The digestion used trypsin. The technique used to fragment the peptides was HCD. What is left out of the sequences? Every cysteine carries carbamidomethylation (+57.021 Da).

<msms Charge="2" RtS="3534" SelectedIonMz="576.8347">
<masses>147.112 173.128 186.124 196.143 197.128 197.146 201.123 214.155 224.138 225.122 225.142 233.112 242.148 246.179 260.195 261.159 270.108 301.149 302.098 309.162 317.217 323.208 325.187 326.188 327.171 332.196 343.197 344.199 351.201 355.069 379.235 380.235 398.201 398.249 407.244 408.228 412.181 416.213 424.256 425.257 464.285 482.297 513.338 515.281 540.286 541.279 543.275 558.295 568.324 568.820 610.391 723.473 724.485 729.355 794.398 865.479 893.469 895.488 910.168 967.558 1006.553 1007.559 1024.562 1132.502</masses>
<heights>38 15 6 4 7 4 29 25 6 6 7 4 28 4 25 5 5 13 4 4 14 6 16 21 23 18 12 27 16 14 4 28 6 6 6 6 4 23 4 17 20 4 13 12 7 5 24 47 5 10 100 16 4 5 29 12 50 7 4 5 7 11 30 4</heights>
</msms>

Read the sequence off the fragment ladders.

The 2+ precursor ion, m/z 576.8347, has neutral mass 1151.655 Da.

From a start of water plus a proton (19.018), the y ions read from the C-terminal end:
y1 147.112: +128.094 = K
y2 260.195: +113.083 = L/I
y? 513.338: +253.143 = a gap that could be P + R
y? 610.391: +97.053 = P
y? 723.473: +113.082 = L/I
y? 1024.562: +301.089 = a gap that could be D + W
Whole peptide (MH+) minus the last y ion: 128.10 = K

Reading the b ions from the N-terminus, with a proton (1.007) as the start:
b2 186.124: +185.117 = a gap that could be G + K
b3 301.149: +115.025 = D
b5 543.275: +242.126 = a gap that could be E + L/I, or K + N
b? 794.398: +251.123 = a gap that this step does not resolve
b? 893.469: +99.071 = V
b? 1006.553: +113.084 = L/I
Delta (MH+ - H2O - last b): 128.10 = K

Given the precursor mass, the b ion at 186.124 and the y ion at 1024.562 break bonds that are 57.02 apart: G
Given the precursor mass, the b ion at 301.149 and the y ion at 723.473 break bonds that are 129.05 apart: E
Given the precursor mass, the b ion at 794.398 and the y ion at 513.338 break bonds that are 154.07 apart: a gap that could be G + P

What the steps support is KGDELP{154.07}VLK; they leave the rest open. Mass does not tell L from I, so L stands for either.

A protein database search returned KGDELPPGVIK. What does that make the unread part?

Gap 154.07 -> PG (154.074)
Peptide mass: 1151.655 Da (calculated).

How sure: secure
Fragment assignments: 147.112 = y1 | 186.124 = b2 | 260.195 = y2 | 301.149 = b3 | 302.098 = int. GDE | 351.201 = int. PPGV | 412.181 = b4-H2O | 464.285 = int. PPGVI | 513.338 = y5 | 515.281 = a5 | 543.275 = b5 | 568.324 = precursor-NH3++ | 610.391 = y6 | 723.473 = y7 | 794.398 = b8 | 865.479 = a9 | 893.469 = b9 | 1006.553 = b10 | 1024.562 = y10